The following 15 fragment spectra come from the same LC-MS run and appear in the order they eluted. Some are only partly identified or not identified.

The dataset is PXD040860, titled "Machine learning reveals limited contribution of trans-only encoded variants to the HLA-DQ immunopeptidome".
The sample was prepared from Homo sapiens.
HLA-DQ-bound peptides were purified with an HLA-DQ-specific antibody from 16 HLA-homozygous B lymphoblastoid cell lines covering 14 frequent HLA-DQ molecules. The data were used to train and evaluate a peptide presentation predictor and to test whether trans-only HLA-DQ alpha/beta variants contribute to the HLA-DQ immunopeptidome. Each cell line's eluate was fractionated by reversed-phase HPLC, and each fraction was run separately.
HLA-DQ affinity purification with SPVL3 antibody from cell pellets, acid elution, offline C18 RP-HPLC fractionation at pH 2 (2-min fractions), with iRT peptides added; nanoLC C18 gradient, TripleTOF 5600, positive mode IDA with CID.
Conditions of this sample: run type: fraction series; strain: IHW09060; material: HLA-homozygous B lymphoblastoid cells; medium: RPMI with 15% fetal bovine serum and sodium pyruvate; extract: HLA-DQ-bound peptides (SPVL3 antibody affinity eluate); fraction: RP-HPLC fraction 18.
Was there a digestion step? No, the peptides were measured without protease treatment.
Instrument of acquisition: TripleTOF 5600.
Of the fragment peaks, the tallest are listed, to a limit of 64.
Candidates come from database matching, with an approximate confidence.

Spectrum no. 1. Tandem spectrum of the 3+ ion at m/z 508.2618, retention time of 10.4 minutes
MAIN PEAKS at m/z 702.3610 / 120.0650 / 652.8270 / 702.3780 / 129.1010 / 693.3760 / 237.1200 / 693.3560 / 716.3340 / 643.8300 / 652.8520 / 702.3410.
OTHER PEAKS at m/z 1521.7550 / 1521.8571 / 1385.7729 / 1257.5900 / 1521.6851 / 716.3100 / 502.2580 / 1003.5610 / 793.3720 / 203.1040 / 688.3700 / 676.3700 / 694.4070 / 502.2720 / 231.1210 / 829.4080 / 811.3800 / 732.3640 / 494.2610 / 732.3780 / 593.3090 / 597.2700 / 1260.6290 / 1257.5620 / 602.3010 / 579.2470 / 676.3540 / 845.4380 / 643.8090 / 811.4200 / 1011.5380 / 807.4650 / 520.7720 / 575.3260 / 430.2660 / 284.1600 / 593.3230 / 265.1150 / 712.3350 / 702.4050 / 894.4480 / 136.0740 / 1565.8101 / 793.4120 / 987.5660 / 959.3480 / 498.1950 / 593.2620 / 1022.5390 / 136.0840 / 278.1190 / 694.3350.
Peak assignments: {"y1": 120.0650, "y7": 716.3100, "y8": 829.4080, "b2": 265.1150, "b4": 494.2610, "b5": 593.3230, "b7": 807.4650, "b11++": 602.3010, "b12++": 652.8270, "b13++": 702.3610, "y8-H2O": 811.3800, "b5-H2O": 575.3260, "b6-H2O": 676.3700, "b11-H2O++": 593.3090, "b12-H2O++": 643.8300, "b13-H2O++": 693.3560, "a2": 237.1200, "parent-H2O+++": 502.2580, "internal-KTVT": 430.2660, "immonium Y": 136.0740}
Matches:
- TYKTVTISDHGTVT (0.99)
Intensity explained: 42%
Residues the ladder does not order: T1-Y2, K3-T4, S8-G11

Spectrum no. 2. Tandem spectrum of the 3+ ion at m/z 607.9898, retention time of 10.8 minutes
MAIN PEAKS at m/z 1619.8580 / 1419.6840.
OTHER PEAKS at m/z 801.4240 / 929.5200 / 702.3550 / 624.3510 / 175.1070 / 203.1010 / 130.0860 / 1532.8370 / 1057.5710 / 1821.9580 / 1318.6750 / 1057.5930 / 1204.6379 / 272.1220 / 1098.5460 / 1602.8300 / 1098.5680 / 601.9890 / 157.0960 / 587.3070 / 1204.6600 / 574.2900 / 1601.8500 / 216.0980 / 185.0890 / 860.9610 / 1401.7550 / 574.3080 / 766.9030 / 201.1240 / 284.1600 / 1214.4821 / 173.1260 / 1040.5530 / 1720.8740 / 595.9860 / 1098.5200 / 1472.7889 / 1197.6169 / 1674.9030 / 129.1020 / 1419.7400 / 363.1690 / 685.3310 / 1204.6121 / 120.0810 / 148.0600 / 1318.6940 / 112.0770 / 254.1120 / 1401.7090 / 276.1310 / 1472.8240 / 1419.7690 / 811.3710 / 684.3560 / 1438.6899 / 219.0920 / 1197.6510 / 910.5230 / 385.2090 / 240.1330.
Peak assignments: {"y1": 148.0600, "y2": 219.0920, "y5": 574.2900, "y6": 702.3550, "y7": 801.4240, "y8": 929.5200, "y9": 1057.5710, "y10": 1204.6379, "y11": 1318.6940, "y12": 1419.7400, "y14": 1619.8580, "y15": 1720.8740, "y15++": 860.9610, "y15+++": 574.3080, "b2": 203.1010, "b13": 1532.8370, "b13++": 766.9030, "b15": 1674.9030, "y6-H2O": 684.3560, "y6-NH3": 685.3310, "y9-NH3": 1040.5530, "y12-H2O": 1401.7090, "y14-H2O": 1601.8500, "y14-NH3": 1602.8300, "b2-H2O": 185.0890, "b3-H2O": 272.1220, "b4-H2O": 385.2090, "a2": 175.1070, "parent-H2O+++": 601.9890, "parent": 1821.9580, "internal-SL-CO": 173.1260, "internal-SL": 201.1240, "internal-TN": 216.0980, "internal-FQ": 276.1310, "internal-TNF": 363.1690, "immonium F": 120.0810}
Matches:
- TTSLTNFQKVQRQAAE (0.99)
Intensity explained: 67%
Residues the ladder does not order: S3-L4, R12-Q13

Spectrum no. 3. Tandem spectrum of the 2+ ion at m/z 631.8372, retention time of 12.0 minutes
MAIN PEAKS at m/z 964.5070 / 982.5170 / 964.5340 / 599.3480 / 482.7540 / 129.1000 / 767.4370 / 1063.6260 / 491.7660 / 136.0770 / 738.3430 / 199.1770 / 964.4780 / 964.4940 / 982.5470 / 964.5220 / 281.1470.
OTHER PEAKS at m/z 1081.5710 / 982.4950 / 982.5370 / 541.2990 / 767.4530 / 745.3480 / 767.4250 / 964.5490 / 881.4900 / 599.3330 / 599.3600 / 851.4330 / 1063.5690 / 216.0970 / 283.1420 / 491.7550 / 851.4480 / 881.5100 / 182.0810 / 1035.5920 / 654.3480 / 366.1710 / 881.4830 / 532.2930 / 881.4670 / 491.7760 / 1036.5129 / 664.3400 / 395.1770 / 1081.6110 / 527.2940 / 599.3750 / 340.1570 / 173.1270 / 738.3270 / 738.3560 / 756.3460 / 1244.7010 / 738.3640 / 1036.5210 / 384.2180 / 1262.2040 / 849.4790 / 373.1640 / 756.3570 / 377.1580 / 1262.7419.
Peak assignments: {"y1": 182.0810, "y2": 281.1470, "y6": 664.3400, "y9": 1036.5129, "b5": 599.3330, "b7": 767.4250, "b7++": 384.2180, "b8": 881.4670, "b9": 982.5170, "b9++": 491.7660, "b10": 1081.5710, "b10++": 541.2990, "b9-H2O": 964.5070, "b9-H2O++": 482.7540, "b10-H2O": 1063.5690, "b10-H2O++": 532.2930, "a2": 199.1770, "internal-PAN": 283.1420, "immonium Y": 136.0770}
Matches:
- ILKEDPANTVY (0.99)
Intensity explained: 38%
Residues the ladder does not order: K3-D5, P6-A7

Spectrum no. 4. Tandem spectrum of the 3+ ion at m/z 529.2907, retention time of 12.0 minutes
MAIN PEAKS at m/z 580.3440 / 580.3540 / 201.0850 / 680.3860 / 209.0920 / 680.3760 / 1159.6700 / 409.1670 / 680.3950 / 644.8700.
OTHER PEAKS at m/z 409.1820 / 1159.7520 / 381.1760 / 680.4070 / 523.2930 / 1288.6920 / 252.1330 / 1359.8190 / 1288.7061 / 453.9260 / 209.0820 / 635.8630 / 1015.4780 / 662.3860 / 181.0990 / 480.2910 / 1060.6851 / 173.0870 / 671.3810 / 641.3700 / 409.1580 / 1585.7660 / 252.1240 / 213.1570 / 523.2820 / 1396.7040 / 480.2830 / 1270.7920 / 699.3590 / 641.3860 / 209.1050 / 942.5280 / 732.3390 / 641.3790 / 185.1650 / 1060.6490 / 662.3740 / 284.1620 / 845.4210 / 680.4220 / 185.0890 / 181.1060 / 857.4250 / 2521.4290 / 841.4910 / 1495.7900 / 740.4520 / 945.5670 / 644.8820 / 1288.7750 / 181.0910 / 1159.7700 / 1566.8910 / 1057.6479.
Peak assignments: {"y8++": 480.2830, "y9": 1060.6490, "y10": 1159.6700, "y10++": 580.3440, "y11": 1288.7061, "y11++": 644.8700, "y12++": 680.3860, "y12+++": 453.9260, "y5-NH3": 641.3700, "y6-NH3": 740.4520, "y7-NH3": 841.4910, "y8-NH3": 942.5280, "y11-H2O++": 635.8630, "y12-H2O++": 671.3810, "b2-H2O": 209.0920, "b4-H2O": 409.1670, "parent-H2O+++": 523.2820}
Matches:
- EPAEVTTTVLVRRD (0.90)
Intensity explained: 36%
Residues the ladder does not order: E1-P2, T7-D14

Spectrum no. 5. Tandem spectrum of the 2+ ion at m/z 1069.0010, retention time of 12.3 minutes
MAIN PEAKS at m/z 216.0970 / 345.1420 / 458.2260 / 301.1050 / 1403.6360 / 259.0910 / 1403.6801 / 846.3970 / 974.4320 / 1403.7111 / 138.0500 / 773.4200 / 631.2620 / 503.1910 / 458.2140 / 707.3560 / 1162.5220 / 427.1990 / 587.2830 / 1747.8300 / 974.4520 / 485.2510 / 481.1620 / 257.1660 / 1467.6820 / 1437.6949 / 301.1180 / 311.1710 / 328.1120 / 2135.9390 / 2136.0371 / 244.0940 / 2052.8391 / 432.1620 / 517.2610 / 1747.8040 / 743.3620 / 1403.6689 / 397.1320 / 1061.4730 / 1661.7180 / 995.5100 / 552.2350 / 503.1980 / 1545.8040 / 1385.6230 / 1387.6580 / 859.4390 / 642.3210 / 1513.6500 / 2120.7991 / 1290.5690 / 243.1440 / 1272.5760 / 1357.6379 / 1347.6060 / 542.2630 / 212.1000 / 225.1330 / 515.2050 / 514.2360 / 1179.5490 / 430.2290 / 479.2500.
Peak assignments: {"b3": 301.1180, "b4": 432.1620, "b5": 503.1910, "b6": 631.2620, "b8": 846.3970, "b9": 974.4320, "b10": 1061.4730, "b11": 1162.5220, "b12": 1290.5690, "b13": 1403.6689, "b16": 1747.8040, "y2-H2O": 259.0910, "y17-NH3++": 974.4520, "b12-H2O": 1272.5760, "b13-H2O": 1385.6230, "internal-SQE": 345.1420, "internal-STQI": 430.2290, "internal-ISQE": 458.2260}
Matches:
- GDQMAQKSQSTQISQELEE (0.99)
Intensity explained: 32%
Residues the ladder does not order: G1-Q3, K7-S8, S14-E16, L17-E19

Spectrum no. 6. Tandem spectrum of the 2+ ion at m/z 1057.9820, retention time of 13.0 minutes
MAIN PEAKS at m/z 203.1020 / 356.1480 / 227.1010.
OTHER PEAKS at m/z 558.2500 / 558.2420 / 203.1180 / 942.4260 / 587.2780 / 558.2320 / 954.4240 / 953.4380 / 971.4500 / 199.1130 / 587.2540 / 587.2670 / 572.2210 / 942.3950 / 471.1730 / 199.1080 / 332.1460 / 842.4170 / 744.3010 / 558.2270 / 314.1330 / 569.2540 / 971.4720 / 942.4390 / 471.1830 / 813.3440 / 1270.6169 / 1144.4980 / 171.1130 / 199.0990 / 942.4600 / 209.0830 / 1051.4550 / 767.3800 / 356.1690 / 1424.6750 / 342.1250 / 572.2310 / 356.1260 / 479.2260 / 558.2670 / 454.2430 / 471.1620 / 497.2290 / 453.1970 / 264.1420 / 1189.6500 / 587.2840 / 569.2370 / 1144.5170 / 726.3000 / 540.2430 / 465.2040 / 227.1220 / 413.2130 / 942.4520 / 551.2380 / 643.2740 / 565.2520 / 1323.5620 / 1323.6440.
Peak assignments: {"y2": 203.1020, "y3": 332.1460, "y5": 558.2420, "y11": 1144.4980, "b2": 171.1130, "b5": 413.2130, "b9": 842.4170, "b10": 971.4500, "b13": 1270.6169, "y3-H2O": 314.1330, "y5-H2O": 540.2430, "b6-NH3": 497.2290, "b10-H2O": 953.4380, "b10-NH3": 954.4240, "b11-NH3": 1051.4550, "b14-H2O": 1323.6440, "b15-H2O": 1424.6750, "internal-DEP": 342.1250, "internal-PEE": 356.1480, "internal-PEEP": 453.1970, "internal-DPEE": 471.1730, "internal-PTTATD": 587.2670}
Matches:
- GLANGTVNDEPTTATDPEEPS (0.90)
Intensity explained: 48%
Residues the ladder does not order: G1-L2, A3-G5, T6-D9, P11-T13, A14-D16, P17-E18, P20-S21

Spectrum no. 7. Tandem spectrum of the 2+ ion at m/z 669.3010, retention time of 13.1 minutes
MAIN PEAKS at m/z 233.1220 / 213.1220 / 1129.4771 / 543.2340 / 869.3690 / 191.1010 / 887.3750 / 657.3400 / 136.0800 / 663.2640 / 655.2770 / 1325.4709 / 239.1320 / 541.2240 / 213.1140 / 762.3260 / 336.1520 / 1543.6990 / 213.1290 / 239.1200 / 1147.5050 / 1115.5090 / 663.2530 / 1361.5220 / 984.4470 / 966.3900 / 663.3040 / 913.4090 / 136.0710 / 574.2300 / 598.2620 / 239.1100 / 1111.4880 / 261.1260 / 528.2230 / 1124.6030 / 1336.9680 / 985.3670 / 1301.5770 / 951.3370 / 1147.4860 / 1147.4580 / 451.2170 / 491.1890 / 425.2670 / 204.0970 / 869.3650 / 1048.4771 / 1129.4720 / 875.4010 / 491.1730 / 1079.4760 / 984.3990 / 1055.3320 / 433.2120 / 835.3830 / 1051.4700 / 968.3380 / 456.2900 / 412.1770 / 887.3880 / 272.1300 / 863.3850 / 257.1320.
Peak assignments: {"y2": 191.1010, "y4": 451.2170, "b3": 272.1300, "b7": 657.3400, "b9": 887.3750, "b10": 984.4470, "b11": 1147.4860, "y3-H2O": 336.1520, "y4-H2O": 433.2120, "y6-H2O": 663.2640, "y7-H2O": 762.3260, "y8-H2O": 863.3850, "y10-H2O": 1048.4771, "y11-H2O": 1147.5050, "b6-NH3": 541.2240, "b9-H2O": 869.3650, "b10-H2O": 966.3900, "b11-H2O": 1129.4771, "internal-DDPY": 491.1730}
Matches:
- GDVGQTVDDPYAT (0.90)
Intensity explained: 31%
Residues the ladder does not order: G1-V3, G4-V7, A12-T13

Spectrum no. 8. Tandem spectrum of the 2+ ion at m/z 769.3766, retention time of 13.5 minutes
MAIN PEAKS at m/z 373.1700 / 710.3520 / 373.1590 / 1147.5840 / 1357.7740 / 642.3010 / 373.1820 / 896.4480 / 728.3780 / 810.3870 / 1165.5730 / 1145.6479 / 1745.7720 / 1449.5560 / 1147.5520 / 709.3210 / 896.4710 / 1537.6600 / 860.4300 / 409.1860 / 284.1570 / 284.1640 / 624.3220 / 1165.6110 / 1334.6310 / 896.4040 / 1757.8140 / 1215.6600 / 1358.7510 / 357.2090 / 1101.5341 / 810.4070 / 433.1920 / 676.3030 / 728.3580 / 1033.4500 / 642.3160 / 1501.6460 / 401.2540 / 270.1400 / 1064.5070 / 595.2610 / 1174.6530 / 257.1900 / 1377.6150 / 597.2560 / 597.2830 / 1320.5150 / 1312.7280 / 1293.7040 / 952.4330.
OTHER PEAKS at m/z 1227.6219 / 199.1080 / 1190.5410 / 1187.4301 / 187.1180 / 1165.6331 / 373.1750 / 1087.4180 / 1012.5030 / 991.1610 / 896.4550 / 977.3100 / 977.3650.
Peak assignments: {"y4": 373.1700, "y7": 642.3160, "y9": 810.4070, "b7": 728.3580, "b9": 896.4480, "b11": 1064.5070, "b12": 1165.5730, "y7-H2O": 624.3220, "b4-H2O": 409.1860, "b6-H2O": 597.2560, "b7-H2O": 710.3520, "b12-H2O": 1147.5840, "internal-PAT": 270.1400}
Matches:
- NPNTTSLPAPATPAEG (0.90)
Intensity explained: 26%
Residues the ladder does not order: N1-L7, P8-A9, P10-A11, P13-G16

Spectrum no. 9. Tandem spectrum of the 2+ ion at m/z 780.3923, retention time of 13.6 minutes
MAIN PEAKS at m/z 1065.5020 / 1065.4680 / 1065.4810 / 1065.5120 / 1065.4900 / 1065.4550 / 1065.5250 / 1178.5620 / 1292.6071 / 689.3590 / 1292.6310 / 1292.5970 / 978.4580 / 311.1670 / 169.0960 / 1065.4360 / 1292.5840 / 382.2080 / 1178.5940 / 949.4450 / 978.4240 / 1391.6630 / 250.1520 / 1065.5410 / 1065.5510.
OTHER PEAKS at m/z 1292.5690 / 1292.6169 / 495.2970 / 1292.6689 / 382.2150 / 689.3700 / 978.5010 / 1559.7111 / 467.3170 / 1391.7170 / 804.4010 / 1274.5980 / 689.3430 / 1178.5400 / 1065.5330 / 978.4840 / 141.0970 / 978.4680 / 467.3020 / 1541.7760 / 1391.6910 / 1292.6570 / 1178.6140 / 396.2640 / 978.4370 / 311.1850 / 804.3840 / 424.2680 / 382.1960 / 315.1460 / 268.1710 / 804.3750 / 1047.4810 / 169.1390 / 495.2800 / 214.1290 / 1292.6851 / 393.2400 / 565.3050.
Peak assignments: {"y6": 689.3590, "y7": 804.3840, "y9": 978.4580, "y10": 1065.4810, "y11": 1178.5620, "y12": 1292.6071, "y13": 1391.6630, "b2": 169.0960, "b4": 382.2080, "b5": 495.2970, "y10-H2O": 1047.4810, "y12-H2O": 1274.5980, "b3-H2O": 250.1520, "b6-NH3": 565.3050, "a5": 467.3020, "internal-PVN": 311.1670}
Matches:
- APVNISSSDLTGRQD (0.99)
Intensity explained: 28%
Residues the ladder does not order: A1-P2, L10-D15

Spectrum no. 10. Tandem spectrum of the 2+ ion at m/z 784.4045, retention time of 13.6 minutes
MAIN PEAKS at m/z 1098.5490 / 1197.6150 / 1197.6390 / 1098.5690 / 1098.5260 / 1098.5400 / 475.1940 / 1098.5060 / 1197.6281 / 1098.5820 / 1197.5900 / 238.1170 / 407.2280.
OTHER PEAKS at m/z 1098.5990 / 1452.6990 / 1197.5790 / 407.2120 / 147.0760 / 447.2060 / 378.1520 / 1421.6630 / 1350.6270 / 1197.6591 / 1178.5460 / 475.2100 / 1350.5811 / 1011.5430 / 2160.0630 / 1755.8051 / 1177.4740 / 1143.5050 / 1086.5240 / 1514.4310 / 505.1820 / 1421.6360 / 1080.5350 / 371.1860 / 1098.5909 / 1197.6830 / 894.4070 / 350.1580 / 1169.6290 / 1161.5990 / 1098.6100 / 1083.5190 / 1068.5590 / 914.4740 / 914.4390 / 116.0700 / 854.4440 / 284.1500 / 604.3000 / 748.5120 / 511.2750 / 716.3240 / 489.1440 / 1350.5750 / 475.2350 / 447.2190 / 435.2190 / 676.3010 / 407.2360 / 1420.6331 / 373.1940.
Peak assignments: {"y1": 116.0700, "y4": 371.1860, "y10": 1086.5240, "b3": 284.1500, "b8": 854.4440, "b10": 1098.5400, "b11": 1197.6150, "b14": 1452.6990, "b10-H2O": 1080.5350}
Matches:
- SPVVVRTDEDVPSAP (0.90)
Intensity explained: 17%
Residues the ladder does not order: S1-V3, R6-D8, E9-D10, P12-A14

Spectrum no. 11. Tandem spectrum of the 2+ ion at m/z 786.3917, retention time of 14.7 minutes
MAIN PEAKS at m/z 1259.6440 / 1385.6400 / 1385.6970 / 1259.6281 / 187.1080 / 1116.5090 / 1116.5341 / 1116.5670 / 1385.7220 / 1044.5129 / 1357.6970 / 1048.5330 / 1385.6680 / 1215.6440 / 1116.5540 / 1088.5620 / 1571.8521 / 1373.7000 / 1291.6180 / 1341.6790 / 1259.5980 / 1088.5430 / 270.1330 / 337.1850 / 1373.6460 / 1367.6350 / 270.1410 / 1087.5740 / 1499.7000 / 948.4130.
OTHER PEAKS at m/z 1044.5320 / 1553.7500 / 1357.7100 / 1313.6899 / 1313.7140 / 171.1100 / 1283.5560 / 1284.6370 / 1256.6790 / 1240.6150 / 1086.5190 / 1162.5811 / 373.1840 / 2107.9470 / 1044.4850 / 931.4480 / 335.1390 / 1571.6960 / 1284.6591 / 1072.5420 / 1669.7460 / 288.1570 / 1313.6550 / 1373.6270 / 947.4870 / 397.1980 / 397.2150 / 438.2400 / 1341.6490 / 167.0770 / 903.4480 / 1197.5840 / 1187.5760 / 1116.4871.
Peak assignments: {"y2": 187.1080, "y3": 288.1570, "y10": 1072.5420, "b11": 1187.5760, "b12": 1284.6370, "b13": 1385.6680, "y3-H2O": 270.1410, "y12-NH3": 1240.6150, "a13": 1357.6970}
Matches:
- LNSNAMDVTLQPTPA (0.30)
- QSPPPAPEPTQGPTPA (0.30)
Another sequence also explains some of the peaks.

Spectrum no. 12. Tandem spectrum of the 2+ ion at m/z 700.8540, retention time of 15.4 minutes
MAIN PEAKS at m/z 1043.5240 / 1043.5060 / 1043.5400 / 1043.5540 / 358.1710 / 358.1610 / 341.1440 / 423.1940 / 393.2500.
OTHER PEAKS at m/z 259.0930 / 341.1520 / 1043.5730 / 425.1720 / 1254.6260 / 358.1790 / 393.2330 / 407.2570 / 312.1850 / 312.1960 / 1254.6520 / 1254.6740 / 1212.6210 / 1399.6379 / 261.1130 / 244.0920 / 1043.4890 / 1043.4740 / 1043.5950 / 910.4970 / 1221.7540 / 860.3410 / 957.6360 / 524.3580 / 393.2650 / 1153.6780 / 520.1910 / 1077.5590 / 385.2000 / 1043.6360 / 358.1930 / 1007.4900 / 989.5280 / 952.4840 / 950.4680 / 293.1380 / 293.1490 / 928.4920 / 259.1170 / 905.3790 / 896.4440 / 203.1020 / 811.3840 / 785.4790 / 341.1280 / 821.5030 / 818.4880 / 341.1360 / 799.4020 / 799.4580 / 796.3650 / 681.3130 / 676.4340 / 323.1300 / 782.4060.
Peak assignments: {"y2": 261.1130, "y3": 358.1710, "b5": 524.3580, "b8": 799.4580, "b9": 928.4920, "b10": 1043.5240, "b12": 1254.6260, "y2-NH3": 244.0920, "y3-NH3": 341.1440, "y8-NH3": 860.3410, "b4-H2O": 393.2500, "b9-H2O": 910.4970, "internal-PIT": 312.1960}
Matches:
- VPITISTSEDPNQ (0.99)
Intensity explained: 29%
Residues the ladder does not order: V1-I5, S6-S8

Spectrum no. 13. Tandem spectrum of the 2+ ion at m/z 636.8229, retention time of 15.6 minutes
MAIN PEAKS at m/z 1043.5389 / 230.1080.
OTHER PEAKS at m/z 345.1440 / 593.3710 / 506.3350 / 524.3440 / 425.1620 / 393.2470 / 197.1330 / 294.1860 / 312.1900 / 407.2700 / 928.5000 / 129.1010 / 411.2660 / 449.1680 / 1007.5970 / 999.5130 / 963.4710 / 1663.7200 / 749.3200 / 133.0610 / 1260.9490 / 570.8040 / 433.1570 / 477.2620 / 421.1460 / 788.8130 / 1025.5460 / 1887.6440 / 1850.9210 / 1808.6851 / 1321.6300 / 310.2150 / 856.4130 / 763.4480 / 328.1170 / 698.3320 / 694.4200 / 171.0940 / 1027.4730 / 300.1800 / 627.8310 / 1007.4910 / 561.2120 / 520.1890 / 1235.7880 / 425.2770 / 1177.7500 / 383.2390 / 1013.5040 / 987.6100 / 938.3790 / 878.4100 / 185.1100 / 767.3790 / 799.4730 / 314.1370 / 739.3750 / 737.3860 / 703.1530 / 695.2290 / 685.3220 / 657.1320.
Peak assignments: {"y1": 133.0610, "y2": 230.1080, "y3": 345.1440, "y5": 561.2120, "y7": 749.3200, "y9": 963.4710, "b2": 197.1330, "b3": 310.2150, "b4": 411.2660, "b5": 524.3440, "b8": 799.4730, "b9": 928.5000, "b10": 1043.5389, "y3-NH3": 328.1170, "b4-H2O": 393.2470, "b5-H2O": 506.3350, "b6-H2O": 593.3710, "b7-H2O": 694.4200, "b10-H2O": 1025.5460, "parent-H2O++": 627.8310, "internal-PIT-H2O": 294.1860, "internal-PIT": 312.1900, "internal-PITI": 425.2770, "internal-TSED": 433.1570}
Matches:
- VPITISTSEDPN (0.99)
Intensity explained: 63%
Residues the ladder does not order: V1-P2, S6-T7

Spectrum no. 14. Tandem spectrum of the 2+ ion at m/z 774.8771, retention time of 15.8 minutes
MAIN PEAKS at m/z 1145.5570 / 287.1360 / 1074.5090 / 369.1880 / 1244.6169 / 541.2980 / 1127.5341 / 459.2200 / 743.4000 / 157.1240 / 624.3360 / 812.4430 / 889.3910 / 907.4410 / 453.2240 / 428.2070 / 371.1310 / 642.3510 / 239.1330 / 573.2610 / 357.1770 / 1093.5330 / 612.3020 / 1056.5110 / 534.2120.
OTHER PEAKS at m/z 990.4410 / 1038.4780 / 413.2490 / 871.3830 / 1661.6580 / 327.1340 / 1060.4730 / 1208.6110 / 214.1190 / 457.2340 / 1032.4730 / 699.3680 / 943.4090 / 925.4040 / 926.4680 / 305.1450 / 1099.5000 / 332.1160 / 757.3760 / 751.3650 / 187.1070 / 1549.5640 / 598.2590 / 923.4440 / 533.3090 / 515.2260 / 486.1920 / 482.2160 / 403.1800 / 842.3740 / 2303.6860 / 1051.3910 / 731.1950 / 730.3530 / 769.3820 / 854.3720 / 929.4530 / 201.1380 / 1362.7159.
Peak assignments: {"y4": 305.1450, "y10": 907.4410, "b4": 413.2490, "b5": 541.2980, "b6": 642.3510, "b7": 743.4000, "b10": 1074.5090, "b11": 1145.5570, "b12": 1244.6169, "y4-H2O": 287.1360, "y6-H2O": 457.2340, "y10-H2O": 889.3910, "y11-H2O": 990.4410, "b6-H2O": 624.3360, "b8-H2O": 812.4430, "b10-H2O": 1056.5110, "b11-H2O": 1127.5341, "internal-VGG": 214.1190, "internal-SED": 332.1160, "internal-LDQ": 357.1770}
Matches:
- AILDQTTSEDAVGGAT (0.90)
Intensity explained: 43%
Residues the ladder does not order: A1-D4, S8-D10, G13-T16

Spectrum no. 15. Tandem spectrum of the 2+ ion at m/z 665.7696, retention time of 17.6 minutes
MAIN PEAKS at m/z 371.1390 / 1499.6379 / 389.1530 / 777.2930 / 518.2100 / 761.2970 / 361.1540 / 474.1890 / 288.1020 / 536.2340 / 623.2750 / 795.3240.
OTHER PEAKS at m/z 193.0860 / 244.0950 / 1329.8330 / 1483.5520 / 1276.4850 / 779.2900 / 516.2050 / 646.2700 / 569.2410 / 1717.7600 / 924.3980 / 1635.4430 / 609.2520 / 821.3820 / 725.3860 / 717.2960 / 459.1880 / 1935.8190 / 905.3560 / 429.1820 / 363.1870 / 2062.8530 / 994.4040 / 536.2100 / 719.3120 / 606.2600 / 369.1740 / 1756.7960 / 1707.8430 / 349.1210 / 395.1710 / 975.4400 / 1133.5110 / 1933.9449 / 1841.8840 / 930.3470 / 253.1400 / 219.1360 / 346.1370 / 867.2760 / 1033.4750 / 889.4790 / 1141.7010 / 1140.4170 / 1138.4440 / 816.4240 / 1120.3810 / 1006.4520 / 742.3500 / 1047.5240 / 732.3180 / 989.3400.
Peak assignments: {"y2": 193.0860, "y8": 795.3240, "b2": 288.1020, "b3": 389.1530, "b4": 536.2100, "b6": 779.2900, "b8": 994.4040, "b10": 1138.4440, "y8-H2O": 777.2930, "y9-H2O": 924.3980, "y11-NH3": 1140.4170, "b3-H2O": 371.1390, "b4-H2O": 518.2100, "b5-H2O": 646.2700, "b6-H2O": 761.2970, "a3": 361.1540, "internal-QDQS": 459.1880}
Matches:
- [+42.0106]-MNTFQDQSGSSS (0.99)
Intensity explained: 38%
Residues the ladder does not order: M1-N2, Q5-D6, Q7-S8, G9-S10